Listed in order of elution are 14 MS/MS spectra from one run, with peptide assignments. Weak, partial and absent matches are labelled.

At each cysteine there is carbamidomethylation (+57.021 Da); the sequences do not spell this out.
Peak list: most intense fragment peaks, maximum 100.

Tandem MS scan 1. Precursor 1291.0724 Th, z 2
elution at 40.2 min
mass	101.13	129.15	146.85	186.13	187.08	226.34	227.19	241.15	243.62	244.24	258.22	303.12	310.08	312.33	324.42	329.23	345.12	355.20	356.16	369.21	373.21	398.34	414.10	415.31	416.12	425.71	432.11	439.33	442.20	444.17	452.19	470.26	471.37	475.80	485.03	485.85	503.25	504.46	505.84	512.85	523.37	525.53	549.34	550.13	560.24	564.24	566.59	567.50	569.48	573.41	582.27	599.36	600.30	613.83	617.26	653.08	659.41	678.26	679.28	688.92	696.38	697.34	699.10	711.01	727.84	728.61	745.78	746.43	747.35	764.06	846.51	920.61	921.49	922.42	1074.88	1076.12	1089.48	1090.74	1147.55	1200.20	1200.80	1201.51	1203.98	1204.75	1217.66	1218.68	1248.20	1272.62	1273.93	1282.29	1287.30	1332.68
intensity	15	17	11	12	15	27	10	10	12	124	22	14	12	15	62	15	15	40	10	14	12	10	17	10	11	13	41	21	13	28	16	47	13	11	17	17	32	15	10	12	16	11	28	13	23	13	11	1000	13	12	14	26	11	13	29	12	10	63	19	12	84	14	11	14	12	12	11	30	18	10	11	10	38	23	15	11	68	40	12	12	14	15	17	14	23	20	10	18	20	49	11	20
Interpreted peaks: 244.24 y2; 470.26 y4; 567.50 y5; 696.38 y6; 921.49 y8; 1089.48 y10; 1217.66 y11; 432.11 b4; 503.25 b5; 560.24 b6; 617.26 b7; 746.43 b8; 355.20 y3-H2O; 549.34 y5-H2O; 678.26 y6-H2O; 599.36 b7-H2O; 471.37 y4 13C; 679.28 y6-H2O 13C; 697.34 y6 13C; 747.35 b8 13C; 922.42 y8 13C; 1218.68 y11 13C
Candidate: SSQEAGGEEGSGATDQPAPQEPPEPK picked at isotope +1
Probability: 99%

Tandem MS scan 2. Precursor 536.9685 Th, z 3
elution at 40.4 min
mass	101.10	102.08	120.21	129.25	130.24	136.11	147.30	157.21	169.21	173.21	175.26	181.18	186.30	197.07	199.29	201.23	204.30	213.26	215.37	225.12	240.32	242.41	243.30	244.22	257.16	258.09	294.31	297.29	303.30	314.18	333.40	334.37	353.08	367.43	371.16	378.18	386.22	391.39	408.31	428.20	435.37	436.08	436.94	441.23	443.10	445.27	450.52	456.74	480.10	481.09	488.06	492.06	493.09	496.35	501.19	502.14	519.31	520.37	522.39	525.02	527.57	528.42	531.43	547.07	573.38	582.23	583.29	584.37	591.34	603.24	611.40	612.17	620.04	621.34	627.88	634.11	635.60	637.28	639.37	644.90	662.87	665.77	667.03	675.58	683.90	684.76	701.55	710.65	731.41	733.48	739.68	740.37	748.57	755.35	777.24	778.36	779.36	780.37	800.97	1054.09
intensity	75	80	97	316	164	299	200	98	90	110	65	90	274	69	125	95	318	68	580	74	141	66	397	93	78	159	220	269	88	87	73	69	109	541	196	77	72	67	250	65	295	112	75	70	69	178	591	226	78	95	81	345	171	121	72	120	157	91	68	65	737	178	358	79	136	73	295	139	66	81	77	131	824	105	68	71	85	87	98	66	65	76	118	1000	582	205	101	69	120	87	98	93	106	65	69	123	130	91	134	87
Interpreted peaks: 147.30 y1; 204.30 y3^2+; 201.23 b2; 314.18 b3; 371.16 b4; 102.08 a1; 740.37 y6 or b7; 120.21 imm F; 136.11 imm Y
Candidate: EALGKLKQFDAYPK picked at isotope +1
Probability: 35%

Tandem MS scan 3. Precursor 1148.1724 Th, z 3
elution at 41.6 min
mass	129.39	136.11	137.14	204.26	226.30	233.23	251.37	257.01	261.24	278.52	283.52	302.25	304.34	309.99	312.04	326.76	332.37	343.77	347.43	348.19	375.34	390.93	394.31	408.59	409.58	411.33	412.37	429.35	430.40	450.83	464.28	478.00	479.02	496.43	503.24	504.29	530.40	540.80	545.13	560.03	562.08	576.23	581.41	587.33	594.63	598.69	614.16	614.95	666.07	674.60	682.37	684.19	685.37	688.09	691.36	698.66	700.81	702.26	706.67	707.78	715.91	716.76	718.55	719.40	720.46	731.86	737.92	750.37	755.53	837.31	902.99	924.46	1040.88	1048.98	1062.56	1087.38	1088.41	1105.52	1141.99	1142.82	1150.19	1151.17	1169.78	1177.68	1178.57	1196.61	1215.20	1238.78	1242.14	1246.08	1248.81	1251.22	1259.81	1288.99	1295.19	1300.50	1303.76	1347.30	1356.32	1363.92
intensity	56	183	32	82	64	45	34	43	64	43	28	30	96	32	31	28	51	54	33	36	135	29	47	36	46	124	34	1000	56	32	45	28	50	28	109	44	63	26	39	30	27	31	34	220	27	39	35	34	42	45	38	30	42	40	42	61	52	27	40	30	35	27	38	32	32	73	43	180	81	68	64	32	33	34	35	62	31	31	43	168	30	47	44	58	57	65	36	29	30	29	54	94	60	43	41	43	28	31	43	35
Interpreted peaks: 204.26 y2; 332.37 y3; 429.35 y4; 530.40 y5; 587.33 y6; 750.37 y7; 924.46 y9; 902.99 y16^2+; 1196.61 b11; 755.53 b14^2+; 411.33 y4-H2O; 304.34 b3-H2O; 136.11 imm Y; 412.37 y4-H2O 13C; 430.40 y4 13C
Candidate: ASYSSGYQSHQGQQQPYNQSQYSSYGTPQGK picked at isotope +1
Probability: 65%
Not ruled out: ASYSSGYQSHQGQQQ(+0.98)PYNQSQYSSYGTPQGK (5%); ASYSSGYQSHQGQQ(+0.98)QPYNQSQYSSYGTPQGK (5%); ASYSSGYQSHQGQQQPYN(+0.98)QSQYSSYGTPQGK (5%)

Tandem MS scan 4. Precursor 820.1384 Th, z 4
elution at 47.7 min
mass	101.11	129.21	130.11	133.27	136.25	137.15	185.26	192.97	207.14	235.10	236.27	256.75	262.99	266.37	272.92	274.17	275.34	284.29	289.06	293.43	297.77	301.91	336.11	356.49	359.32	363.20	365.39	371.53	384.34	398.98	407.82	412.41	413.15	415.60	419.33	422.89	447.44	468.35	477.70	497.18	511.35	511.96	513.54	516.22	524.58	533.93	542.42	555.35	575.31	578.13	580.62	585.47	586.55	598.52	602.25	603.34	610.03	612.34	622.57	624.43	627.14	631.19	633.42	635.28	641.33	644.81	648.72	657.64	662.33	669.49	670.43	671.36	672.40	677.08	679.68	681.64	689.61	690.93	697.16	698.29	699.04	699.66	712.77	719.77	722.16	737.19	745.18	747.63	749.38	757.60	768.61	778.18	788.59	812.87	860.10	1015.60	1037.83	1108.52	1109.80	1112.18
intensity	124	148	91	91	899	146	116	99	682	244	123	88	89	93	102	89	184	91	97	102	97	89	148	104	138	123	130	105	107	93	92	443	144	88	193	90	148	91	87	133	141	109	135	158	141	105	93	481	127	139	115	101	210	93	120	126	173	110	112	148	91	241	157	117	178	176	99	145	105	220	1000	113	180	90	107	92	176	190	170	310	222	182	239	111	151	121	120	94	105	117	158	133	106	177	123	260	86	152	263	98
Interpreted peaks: 275.34 y2; 412.41 y3; 511.35 y4; 624.43 y5; 1108.52 y10; 1037.83 y19^2+; 235.10 b2; 363.20 b3; 207.14 a2; 136.25 imm Y
Candidate: AYQETSGHLESGYVISGTCQPSEGNLVHQK picked at isotope +1
Probability: 65%
Not ruled out: AYQETSGHLESGYVISGTCQPSEGN(+0.98)LVHQK (20%)

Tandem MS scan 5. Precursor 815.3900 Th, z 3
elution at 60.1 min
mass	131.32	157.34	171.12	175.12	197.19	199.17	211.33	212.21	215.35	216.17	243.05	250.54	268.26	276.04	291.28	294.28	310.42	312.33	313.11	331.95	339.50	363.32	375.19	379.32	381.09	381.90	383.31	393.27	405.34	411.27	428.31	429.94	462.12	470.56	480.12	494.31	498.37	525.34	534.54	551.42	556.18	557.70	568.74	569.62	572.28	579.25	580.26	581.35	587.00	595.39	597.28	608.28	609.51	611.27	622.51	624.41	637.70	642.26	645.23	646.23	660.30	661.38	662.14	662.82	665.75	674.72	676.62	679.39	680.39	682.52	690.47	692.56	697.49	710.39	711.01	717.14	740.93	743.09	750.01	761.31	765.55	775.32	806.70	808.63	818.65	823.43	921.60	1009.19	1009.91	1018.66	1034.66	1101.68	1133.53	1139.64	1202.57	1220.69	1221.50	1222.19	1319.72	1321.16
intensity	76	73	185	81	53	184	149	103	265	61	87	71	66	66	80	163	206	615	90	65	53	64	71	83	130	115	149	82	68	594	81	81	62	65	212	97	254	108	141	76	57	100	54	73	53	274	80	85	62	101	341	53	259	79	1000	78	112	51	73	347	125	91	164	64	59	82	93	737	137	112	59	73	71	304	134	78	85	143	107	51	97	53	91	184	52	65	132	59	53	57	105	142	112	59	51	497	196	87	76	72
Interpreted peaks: 175.12 y1; 276.04 y2; 405.34 y3; 662.14 y5; 775.32 y6; 750.01 y12^2+; 806.70 y13^2+; 676.62 y17^3+; 243.05 b2; 645.23 y5-NH3
Candidate: ELSSAESQLHDTQELLQEETR picked at isotope +1
Probability: 40%
Not ruled out: ELSSAESQLHDTQ(+0.98)ELLQEETR (15%); ELSSAESQ(+0.98)LHDTQELLQEETR (5%)

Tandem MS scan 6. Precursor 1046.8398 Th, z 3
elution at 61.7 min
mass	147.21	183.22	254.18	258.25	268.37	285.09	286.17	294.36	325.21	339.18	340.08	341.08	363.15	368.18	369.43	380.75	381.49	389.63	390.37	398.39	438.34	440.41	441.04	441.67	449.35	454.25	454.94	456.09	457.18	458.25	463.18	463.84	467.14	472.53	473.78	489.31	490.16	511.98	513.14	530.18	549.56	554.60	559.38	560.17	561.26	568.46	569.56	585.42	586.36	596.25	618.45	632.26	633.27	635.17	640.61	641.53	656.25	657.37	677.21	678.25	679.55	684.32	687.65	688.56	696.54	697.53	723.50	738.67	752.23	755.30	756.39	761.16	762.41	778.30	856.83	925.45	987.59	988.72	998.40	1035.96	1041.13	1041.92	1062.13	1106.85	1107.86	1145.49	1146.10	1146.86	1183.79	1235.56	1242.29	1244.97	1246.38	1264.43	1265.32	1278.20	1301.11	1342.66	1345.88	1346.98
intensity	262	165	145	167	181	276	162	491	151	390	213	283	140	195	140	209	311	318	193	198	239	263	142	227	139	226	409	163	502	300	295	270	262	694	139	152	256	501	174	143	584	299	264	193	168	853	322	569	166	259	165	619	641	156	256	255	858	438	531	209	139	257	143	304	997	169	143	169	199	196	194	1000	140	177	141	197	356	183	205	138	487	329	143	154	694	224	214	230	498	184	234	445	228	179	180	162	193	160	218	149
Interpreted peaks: 147.21 y1; 294.36 y2; 457.18 y3; 585.42 y4; 656.25 y5; 1145.49 y9; 1244.97 y10; 1345.88 y11; 254.18 b2; 325.21 b3; 549.56 b5; 339.18 b6^2+; 925.45 b8; 511.98 b9^2+; 568.46 b10^2+; 696.54 b12^2+; 761.16 b13^2+; 632.26 b17^3+ or b11^2+; 586.36 y4 13C; 657.37 y5 13C; 1346.98 y11 13C
Candidate: RPASHQTFPLQQESGQTVECTVAQYFK picked at isotope +1
Probability: 25%
Not ruled out: RPASHQTFPLQQESGQ(+0.98)TVECTVAQYFK (25%); RPASHQTFPLQQ(+0.98)ESGQTVECTVAQYFK (20%); RPASHQTFPLQ(+0.98)QESGQTVECTVAQYFK (15%)

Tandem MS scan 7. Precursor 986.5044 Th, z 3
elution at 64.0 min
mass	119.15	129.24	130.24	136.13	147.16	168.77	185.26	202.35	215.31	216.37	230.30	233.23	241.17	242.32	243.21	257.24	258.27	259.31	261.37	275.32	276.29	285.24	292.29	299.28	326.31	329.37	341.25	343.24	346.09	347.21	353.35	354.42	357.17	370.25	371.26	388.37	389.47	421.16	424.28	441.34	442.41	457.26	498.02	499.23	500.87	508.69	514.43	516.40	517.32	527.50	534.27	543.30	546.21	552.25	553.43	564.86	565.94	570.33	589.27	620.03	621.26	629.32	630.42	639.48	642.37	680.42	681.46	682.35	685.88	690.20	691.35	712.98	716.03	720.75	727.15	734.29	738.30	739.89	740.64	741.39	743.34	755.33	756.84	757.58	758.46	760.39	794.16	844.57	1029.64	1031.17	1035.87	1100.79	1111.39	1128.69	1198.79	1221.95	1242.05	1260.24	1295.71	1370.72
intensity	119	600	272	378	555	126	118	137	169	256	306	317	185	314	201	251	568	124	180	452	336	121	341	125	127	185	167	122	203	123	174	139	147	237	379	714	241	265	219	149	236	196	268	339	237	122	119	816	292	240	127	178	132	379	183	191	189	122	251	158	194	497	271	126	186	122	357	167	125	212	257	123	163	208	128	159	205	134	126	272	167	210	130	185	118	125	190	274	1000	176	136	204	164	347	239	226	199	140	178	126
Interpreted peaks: 147.16 y1; 275.32 y2; 388.37 y3; 516.40 y4; 629.32 y5; 757.58 y6; 844.57 y7; 1029.64 y9; 1128.69 y10; 564.86 y10^2+; 1370.72 y12; 1295.71 b12; 794.16 b14^2+; 1100.79 b20^2+; 129.24 y1-H2O; 257.24 y2-H2O; 258.27 b2-H2O; 136.13 imm Y; 389.47 y3 13C; 517.32 y4 13C; 630.42 y5 13C; 758.46 y6 13C
Candidate: FKAELTNSGSPYYQELVGQSQLQLQK picked at isotope +1
Probability: 65%
Not ruled out: FKAELTNSGSPYYQ(+0.98)ELVGQSQLQLQK (20%)
A deamidated peptide is hard to tell from a heavier isotope of the unmodified one.

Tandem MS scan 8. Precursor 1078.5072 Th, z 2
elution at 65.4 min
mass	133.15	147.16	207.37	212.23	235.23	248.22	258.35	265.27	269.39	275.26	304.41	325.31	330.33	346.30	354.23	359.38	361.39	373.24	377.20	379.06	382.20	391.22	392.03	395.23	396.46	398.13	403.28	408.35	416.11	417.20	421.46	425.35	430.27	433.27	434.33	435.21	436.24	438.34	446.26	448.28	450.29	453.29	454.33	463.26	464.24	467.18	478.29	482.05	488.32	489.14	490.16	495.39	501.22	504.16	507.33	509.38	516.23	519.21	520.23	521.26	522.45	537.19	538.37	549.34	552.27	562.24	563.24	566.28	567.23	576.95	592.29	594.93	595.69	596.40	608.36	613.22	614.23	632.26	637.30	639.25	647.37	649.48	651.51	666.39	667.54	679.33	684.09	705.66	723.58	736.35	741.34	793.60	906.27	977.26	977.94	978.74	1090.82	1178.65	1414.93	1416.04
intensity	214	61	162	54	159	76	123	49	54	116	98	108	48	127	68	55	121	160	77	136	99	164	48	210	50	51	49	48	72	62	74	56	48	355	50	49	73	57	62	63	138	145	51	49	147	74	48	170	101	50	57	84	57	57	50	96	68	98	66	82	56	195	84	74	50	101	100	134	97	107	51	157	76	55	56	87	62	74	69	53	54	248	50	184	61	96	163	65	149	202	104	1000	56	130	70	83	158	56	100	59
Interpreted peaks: 147.16 y1; 275.26 y2; 346.30 y3; 433.27 y4; 562.24 y5; 649.48 y6; 736.35 y7; 793.60 y8; 1090.82 y11; 1414.93 y14; 235.23 b2; 395.23 b3; 482.05 b4; 613.22 b5; 684.09 b6; 741.34 b7; 1178.65 b11; 377.20 b3-H2O; 464.24 b4-H2O; 666.39 b6-H2O; 207.37 a2; 434.33 y4 13C; 667.54 b6-H2O 13C; 1416.04 y14 13C
Candidate: SFCSMAGPNLIAIGSSESAQK picked at isotope +1
Probability: 50%
Not ruled out: SFCSMAGPN(+0.98)LIAIGSSESAQK (40%)
A deamidated peptide is hard to tell from a heavier isotope of the unmodified one.

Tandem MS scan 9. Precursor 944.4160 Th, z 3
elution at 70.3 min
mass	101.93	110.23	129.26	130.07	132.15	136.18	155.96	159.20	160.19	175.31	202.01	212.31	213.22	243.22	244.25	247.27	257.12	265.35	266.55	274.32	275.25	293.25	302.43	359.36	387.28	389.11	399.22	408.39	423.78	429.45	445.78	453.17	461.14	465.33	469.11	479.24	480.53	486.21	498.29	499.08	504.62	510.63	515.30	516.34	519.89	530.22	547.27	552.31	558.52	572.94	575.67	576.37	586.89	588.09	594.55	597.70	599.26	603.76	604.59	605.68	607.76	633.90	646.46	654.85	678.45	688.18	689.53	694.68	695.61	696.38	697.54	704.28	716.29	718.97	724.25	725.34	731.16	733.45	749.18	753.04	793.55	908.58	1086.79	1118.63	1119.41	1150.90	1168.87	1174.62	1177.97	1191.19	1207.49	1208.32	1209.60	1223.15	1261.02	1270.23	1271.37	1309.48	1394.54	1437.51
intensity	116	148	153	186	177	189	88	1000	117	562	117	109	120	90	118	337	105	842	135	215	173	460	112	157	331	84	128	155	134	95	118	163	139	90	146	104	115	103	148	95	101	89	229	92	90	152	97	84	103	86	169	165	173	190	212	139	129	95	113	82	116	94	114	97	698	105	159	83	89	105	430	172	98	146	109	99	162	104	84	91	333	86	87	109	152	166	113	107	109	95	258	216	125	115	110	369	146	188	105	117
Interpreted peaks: 175.31 y1; 274.32 y2; 387.28 y3; 515.30 y4; 678.45 y5; 793.55 y6; 908.58 y7; 1207.49 y10; 604.59 y10^2+; 697.54 y11^2+; 1119.41 y18^2+; 293.25 b2; 479.24 b3; 1209.60 b9; 654.85 b10^2+; 265.35 a2; 110.23 imm H; 136.18 imm Y; 159.20 imm W; 516.34 y4 13C; 1208.32 y10 13C
Candidate: EYWDYESHVVEWGNQDDYQLVR picked at isotope +1
Probability: 30%
Not ruled out: EYWDYESHVVEWGN(+0.98)QDDYQLVR (20%); EYWDYESHVVEWGNQ(+0.98)DDYQLVR (15%)

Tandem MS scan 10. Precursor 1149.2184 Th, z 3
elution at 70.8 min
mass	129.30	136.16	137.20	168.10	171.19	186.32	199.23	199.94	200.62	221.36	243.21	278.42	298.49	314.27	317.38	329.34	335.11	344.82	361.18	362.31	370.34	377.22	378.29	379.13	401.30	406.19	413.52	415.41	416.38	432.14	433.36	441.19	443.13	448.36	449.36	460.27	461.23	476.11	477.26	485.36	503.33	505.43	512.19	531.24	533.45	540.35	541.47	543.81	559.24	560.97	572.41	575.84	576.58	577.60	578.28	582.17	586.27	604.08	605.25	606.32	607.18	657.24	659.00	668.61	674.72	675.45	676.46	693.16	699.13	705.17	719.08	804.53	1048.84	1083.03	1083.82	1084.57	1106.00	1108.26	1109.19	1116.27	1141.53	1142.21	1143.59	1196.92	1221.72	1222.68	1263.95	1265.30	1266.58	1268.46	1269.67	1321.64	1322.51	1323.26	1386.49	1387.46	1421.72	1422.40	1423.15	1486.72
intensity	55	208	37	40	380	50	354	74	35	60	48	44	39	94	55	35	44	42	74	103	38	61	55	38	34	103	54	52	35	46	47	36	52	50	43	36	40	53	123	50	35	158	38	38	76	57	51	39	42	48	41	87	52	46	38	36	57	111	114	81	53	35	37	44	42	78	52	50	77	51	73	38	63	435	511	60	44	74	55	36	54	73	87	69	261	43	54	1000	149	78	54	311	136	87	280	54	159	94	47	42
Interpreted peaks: 377.22 y3; 540.35 y4; 1106.00 y19^2+; 1141.53 y20^2+; 1221.72 y21^2+; 1265.30 y22^2+; 1321.64 y23^2+; 1386.49 y24^2+; 1421.72 y25^2+; 1083.03 y30^3+; 199.23 b2; 362.31 b3; 476.11 b5; 533.45 b6; 604.08 b7; 675.45 b8; 804.53 b9; 401.30 b4-H2O; 586.27 b7-H2O; 171.19 a2; 1143.59 parent-H2O^3+; 136.16 imm Y
Candidate: VVYGGGAAEISCALAVSQ(+0.98)EADKCPTLEQYAMR
Probability: 55%
Not ruled out: VVYGGGAAEISCALAVSQEADKCPTLEQ(+0.98)YAMR (20%)
Same sequence; the site is what is uncertain.

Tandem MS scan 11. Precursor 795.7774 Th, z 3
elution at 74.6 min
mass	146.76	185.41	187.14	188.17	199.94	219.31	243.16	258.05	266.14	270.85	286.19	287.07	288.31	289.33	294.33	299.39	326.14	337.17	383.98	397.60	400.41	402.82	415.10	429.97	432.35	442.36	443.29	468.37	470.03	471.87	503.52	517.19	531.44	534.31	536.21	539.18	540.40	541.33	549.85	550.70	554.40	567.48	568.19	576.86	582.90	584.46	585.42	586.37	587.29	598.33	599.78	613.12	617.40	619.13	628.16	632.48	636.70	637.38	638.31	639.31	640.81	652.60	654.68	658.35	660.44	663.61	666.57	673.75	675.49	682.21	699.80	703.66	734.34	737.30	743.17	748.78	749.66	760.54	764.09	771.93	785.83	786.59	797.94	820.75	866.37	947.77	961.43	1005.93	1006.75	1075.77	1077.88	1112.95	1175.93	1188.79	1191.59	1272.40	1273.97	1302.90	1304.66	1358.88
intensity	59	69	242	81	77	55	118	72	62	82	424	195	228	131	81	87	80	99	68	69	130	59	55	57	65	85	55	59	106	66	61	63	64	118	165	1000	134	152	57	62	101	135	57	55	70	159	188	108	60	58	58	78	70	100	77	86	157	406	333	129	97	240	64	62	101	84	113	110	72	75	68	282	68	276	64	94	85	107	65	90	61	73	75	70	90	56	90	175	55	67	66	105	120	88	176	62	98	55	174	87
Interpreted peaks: 442.36 y4; 539.18 y5; 737.30 y7; 866.37 y8; 637.38 y12^2+; 785.83 y15^2+; 187.14 b3^2+; 429.97 b4; 703.66 b14^2+; 961.43 y9-H2O
Candidate: DKEGPSSIVQAPPVLEVVPPLGR picked at isotope +1
Probability: 85%

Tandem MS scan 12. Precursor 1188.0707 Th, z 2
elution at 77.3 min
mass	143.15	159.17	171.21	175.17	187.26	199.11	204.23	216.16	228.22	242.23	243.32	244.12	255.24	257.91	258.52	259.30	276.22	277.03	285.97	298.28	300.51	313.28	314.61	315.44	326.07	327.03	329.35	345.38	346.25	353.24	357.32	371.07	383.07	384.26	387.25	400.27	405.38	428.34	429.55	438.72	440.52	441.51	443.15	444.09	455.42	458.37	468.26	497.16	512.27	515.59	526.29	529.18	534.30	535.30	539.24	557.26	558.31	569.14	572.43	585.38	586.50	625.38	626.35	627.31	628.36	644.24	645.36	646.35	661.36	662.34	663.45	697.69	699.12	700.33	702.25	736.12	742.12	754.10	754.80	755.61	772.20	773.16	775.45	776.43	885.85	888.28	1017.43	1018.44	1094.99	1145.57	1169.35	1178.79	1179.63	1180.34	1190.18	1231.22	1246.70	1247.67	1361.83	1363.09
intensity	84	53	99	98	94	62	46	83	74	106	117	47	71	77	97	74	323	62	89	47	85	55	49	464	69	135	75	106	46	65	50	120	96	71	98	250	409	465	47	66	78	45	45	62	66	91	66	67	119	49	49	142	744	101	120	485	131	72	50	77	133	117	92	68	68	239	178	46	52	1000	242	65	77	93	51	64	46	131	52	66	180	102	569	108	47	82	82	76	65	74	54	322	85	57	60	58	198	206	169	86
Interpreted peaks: 175.17 y1; 276.22 y2; 405.38 y3; 534.30 y4; 662.34 y5; 775.45 y6; 1017.43 y8; 1145.57 y9; 1246.70 y10; 1361.83 y11; 187.26 b2; 315.44 b4; 428.34 b5; 557.26 b6; 644.24 b7; 772.20 b8; 387.25 y3-H2O; 539.24 b6-H2O; 159.17 a2; 400.27 a5; 529.18 a6; 1178.79 parent-H2O^2+; 535.30 y4 13C; 558.31 b6 13C; 663.45 y5 13C; 773.16 b8 13C; 776.43 y6 13C
Candidate: DAAGLESQLQDTQELLQEETR picked at isotope +1
Probability: 80%
Not ruled out: DAAGLESQLQ(+0.98)DTQELLQEETR (10%)
A deamidated peptide is hard to tell from a heavier isotope of the unmodified one.

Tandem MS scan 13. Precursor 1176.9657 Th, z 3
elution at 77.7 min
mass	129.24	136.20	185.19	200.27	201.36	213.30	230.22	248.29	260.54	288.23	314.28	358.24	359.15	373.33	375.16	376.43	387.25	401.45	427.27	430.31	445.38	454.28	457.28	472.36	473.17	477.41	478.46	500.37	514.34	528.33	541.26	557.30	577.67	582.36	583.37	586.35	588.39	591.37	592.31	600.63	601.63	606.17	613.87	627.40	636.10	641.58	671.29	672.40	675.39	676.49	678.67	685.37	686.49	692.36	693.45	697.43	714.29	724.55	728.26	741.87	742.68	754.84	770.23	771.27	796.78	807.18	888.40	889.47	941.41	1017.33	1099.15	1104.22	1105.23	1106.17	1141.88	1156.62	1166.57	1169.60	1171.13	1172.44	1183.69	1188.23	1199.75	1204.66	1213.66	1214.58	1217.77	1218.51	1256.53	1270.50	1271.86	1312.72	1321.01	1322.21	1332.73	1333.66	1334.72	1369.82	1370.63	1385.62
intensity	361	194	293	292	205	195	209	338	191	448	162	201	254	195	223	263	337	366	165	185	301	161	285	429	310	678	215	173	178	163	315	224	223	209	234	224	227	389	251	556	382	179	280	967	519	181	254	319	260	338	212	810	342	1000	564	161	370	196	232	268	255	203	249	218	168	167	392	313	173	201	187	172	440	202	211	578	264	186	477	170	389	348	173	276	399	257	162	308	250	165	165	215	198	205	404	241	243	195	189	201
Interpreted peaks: 248.29 y2; 376.43 y3; 477.41 y4; 692.36 y6; 1217.77 y11; 1332.73 y12; 288.23 b3; 401.45 b4; 472.36 b5; 697.43 b7; 1199.75 b12; 636.10 b13^2+; 1369.82 b14; 1256.53 b25^2+; 1321.01 b26^2+; 129.24 y1-H2O; 230.22 y2-H2O; 588.39 y5-NH3; 675.39 y6-NH3; 583.37 b6-NH3; 373.33 a4; 478.46 y4 13C; 693.45 y6 13C; 1333.66 y12 13C; 1370.63 b14 13C
Candidate: SEAIAKPVTSNTAVLTTGLDLLDLSEPVSQTQTK picked at isotope +1
Probability: 85%

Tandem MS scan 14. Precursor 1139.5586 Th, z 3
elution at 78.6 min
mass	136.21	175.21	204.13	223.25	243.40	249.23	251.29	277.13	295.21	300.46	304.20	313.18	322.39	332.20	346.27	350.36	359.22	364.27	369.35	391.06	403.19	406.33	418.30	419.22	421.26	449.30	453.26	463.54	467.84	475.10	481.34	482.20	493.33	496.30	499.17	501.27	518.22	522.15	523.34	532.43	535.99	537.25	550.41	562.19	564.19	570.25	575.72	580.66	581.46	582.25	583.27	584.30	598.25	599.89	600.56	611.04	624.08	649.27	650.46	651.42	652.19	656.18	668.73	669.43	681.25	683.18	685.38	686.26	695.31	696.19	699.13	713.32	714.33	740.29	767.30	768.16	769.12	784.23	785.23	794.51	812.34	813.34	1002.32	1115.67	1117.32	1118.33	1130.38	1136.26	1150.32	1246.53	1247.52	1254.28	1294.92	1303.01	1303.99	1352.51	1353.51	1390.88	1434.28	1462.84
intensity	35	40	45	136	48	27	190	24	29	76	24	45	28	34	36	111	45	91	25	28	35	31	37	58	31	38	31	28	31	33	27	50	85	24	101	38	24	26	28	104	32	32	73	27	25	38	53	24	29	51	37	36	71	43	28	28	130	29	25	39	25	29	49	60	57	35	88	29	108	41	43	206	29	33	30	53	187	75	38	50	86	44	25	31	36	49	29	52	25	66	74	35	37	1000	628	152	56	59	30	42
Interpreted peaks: 175.21 y1; 359.22 y3; 496.30 y4; 624.08 y11^2+; 1390.88 y13; 1254.28 y24^2+; 1303.01 y25^2+; 1352.51 y26^2+; 251.29 b2; 364.27 b3; 493.33 b4; 550.41 b5; 713.32 b6; 812.34 b7; 499.17 b9^2+; 346.27 b3-H2O; 532.43 b5-H2O; 695.31 b6-H2O; 223.25 a2; 685.38 a6; 136.21 imm Y; 696.19 b6-H2O 13C; 714.33 b6 13C; 813.34 b7 13C
Candidate: SYIEGYVPSQADVAVFEAVSGPPPADLCHALR picked at isotope +1
Probability: 55%
Not ruled out: SYIEGYVPSQ(+0.98)ADVAVFEAVSGPPPADLCHALR (20%)
A deamidated peptide is hard to tell from a heavier isotope of the unmodified one.

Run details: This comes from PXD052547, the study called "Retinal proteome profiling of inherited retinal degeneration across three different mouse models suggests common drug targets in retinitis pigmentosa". The sample was sourced from Mus musculus. Conditions of this sample: material: retina; genotype: RhoP23H/WT heterozygous; health: retinitis pigmentosa model (autosomal dominant). Protease used: trypsin. MS2 spectra: HCD, acquired on Orbitrap Fusion Lumos. Fragments were measured at unit resolution, so match them within 0.5 m/z.